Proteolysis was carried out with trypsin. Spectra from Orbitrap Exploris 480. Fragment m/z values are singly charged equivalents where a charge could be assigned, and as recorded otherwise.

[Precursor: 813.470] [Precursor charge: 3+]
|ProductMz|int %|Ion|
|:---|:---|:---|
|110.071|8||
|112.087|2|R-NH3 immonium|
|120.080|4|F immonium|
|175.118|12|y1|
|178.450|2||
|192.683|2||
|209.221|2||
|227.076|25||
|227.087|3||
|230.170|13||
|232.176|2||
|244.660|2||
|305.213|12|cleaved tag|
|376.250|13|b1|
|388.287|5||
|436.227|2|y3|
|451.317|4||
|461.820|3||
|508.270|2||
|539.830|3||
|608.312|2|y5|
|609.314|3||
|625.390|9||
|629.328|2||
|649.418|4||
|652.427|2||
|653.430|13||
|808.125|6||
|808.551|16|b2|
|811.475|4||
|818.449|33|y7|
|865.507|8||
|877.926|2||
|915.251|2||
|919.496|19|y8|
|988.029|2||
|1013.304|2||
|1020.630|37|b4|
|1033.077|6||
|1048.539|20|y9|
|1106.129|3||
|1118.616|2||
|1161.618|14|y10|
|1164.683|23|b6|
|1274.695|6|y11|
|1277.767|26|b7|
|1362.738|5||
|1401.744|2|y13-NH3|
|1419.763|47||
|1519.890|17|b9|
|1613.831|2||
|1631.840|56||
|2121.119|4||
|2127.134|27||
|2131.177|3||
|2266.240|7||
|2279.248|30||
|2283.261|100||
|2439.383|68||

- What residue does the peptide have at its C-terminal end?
  Arginine, R.

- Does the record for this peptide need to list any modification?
  Yes, it carries a TMTpro tag on the N-terminus and a TMTpro tag on K2.

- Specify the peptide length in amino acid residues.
  Residues: 17.

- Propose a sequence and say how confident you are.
  (+304.21)-AK(+304.21)PDGSIIETPITANFR
Probability correct: 99%

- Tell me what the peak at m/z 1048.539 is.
  It is y9 at m/z 1048.539: the last 9 residues (ETPITANFR), charge 1+.

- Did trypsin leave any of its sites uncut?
  None were missed.

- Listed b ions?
  b1, b2, b4, b6, b7 and b9.

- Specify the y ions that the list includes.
  y1, y3, y5, y7, y8, y9, y10 and y11.